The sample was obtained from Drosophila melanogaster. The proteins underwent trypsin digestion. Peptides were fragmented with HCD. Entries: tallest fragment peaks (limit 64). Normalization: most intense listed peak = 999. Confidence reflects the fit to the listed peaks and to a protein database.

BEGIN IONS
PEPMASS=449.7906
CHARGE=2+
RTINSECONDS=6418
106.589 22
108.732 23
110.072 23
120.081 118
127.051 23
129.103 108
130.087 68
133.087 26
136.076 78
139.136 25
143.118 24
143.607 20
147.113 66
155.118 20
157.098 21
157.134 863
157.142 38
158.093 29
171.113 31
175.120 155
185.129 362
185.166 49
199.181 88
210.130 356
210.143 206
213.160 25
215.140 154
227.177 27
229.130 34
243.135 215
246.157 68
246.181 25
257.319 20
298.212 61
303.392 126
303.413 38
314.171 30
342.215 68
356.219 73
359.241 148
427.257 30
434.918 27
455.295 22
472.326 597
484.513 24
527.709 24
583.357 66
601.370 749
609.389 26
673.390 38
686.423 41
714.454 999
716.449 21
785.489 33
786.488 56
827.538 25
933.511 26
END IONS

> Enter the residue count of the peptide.
The peptide has 8 residues.

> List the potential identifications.
- AIIEILAR: 99%

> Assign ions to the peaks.
175.120 y1, 246.157 y2, 359.241 y3, 472.326 y4, 601.370 y5, 714.454 y6, 827.538 y7, 185.129 b2, 298.212 b3, 427.257 b4, 158.093 y1-NH3, 229.130 y2-NH3, 342.215 y3-NH3, 455.295 y4-NH3, 583.357 y5-H2O, 157.134 a2, 199.181 int II-CO, 215.140 int IE-CO, 227.177 int II, 243.135 int IE, 356.219 int IIE

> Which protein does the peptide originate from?
Annexin B9 (AnxB9, P22464), residues 43 to 50.

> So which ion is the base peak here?
It is y6 at m/z 714.454: the last 6 residues (IEILAR), charge 1+.